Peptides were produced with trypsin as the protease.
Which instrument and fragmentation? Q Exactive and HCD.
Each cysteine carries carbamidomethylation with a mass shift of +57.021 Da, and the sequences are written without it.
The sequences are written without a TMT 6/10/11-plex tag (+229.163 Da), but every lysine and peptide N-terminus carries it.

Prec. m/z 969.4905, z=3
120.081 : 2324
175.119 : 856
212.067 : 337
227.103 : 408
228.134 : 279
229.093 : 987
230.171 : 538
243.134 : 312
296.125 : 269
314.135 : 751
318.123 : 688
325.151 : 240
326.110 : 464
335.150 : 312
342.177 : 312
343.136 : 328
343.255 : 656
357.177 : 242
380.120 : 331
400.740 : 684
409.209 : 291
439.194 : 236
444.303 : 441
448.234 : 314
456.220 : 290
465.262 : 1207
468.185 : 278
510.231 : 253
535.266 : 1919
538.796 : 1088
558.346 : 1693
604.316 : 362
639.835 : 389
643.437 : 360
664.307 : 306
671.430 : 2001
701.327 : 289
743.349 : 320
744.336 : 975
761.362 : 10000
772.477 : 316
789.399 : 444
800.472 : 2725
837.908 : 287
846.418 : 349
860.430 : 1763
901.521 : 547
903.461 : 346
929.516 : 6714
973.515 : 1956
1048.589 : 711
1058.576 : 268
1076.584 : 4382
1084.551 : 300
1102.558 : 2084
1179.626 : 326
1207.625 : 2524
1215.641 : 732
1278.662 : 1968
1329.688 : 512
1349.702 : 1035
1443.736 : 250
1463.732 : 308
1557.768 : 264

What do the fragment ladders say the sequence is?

For precursor m/z 969.4905 and charge 3+: neutral mass 2905.450 Da.

y series, reading in from the C-terminus, initial value water plus a proton (19.018):
y1 175.119: +156.101 = R
y2 335.150: +160.031 = C(+57.02)
y3 448.234: +113.084 = L/I
y4 535.266: +87.032 = S
y5 664.307: +129.041 = E
y6 761.362: +97.055 = P
y7 860.430: +99.068 = V
y8 973.515: +113.085 = L/I
y9 1102.558: +129.043 = E
y10 1215.641: +113.083 = L/I
y11 1329.688: +114.047 = N
y12 1443.736: +114.048 = N
y13 1557.768: +114.032 = N
What remains between the final y ion and the whole peptide (MH+)? 1348.69 = unidentified residues

b ladder from the N-terminus, baseline proton = 1.007:
b1 343.255: +342.248 = L/I with the terminal +229.16
b2 444.303: +101.048 = T
b3 558.346: +114.043 = N
b4 671.430: +113.084 = L/I
b5 800.472: +129.042 = E
b6 929.516: +129.044 = E
b7 1076.584: +147.068 = F
b8 1207.625: +131.041 = M
b9 1278.662: +71.037 = A
b10 1349.702: +71.040 = A
b11 1463.732: +114.030 = N

The peptide comes out as LTNLEEFMAANNNLELVPESLCR, calculated mass 2905.452 Da. The ladders do not distinguish L from I.

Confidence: 99%
Marked peaks:
175.12 y1
335.15 y2
448.23 y3
535.27 y4
664.31 y5
761.36 y6
860.43 y7
973.52 y8
1102.56 y9
1215.64 y10
1329.69 y11
1443.74 y12
1557.77 y13
343.26 b1
444.30 b2
558.35 b3
671.43 b4
800.47 b5
929.52 b6
1076.58 b7
1207.63 b8
1278.66 b9
1349.70 b10
1463.73 b11
318.12 y2-NH3
743.35 y6-H2O
744.34 y6-NH3
1084.55 y9-H2O
1058.58 b7-H2O
643.44 a4
772.48 a5
901.52 a6
1048.59 a7
1179.63 a8
227.10 int PE
228.13 int NL
229.09 int NN
243.13 int LE
296.13 int PES-H2O
314.14 int PES
342.18 int NNL
343.14 int NNN
357.18 int NLE
456.22 int NNNL
120.08 imm F
230.17 whole tag